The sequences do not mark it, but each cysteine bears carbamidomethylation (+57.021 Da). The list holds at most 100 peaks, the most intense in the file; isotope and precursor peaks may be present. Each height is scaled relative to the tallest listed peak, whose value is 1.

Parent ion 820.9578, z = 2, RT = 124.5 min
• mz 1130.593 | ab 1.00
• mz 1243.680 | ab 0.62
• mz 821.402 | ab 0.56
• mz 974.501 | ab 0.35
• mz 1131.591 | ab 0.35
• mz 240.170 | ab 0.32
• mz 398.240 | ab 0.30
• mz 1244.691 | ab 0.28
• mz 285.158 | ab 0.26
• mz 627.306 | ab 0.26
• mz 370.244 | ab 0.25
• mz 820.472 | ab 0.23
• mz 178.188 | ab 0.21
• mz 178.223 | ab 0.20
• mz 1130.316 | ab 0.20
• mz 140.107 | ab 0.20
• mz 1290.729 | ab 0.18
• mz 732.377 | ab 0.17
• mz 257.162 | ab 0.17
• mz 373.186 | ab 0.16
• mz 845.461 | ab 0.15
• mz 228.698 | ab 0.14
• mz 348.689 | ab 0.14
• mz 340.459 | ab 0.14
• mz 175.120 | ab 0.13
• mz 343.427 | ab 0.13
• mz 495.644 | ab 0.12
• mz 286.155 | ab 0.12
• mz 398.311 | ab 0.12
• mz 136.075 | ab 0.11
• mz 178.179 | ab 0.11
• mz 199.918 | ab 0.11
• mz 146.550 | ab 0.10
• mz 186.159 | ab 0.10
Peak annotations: y1 +R 175.120, y6 732.377, y7 +L 845.461, y8 +E 974.501, y10 +GV 1130.593, y11 +I 1243.680, b5 398.240, a5 370.244, int. GAGV 285.158, int. VW 286.155, int. SVW 373.186, y10 M+1 1131.591, y11 M+1 1244.691
Best candidate: IGAGVIGVELGSVWQR, fairly high, 90%
Modified residues: none
Theoretical neutral mass: 1639.9046 Da
Share of listed intensity explained: 52%
Bonds covered: 6 of 15
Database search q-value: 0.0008
From protein: Dihydrolipoyl dehydrogenase, mitochondrial (DLD, P09622)
Location: 219-234
Species: Homo sapiens
Precursor neutral mass: 1639.901 Da
Specificity: one end was not made by the enzyme

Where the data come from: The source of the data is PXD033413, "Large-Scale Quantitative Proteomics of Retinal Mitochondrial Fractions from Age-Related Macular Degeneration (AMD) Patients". Taxon: Homo sapiens. The sample: material: retinal pigment epithelium, organelle-enriched fraction; clinical group: early AMD (Minnesota Grading System stage 2). Cleavage enzyme: trypsin. Spectrometer: Orbitrap Fusion Lumos.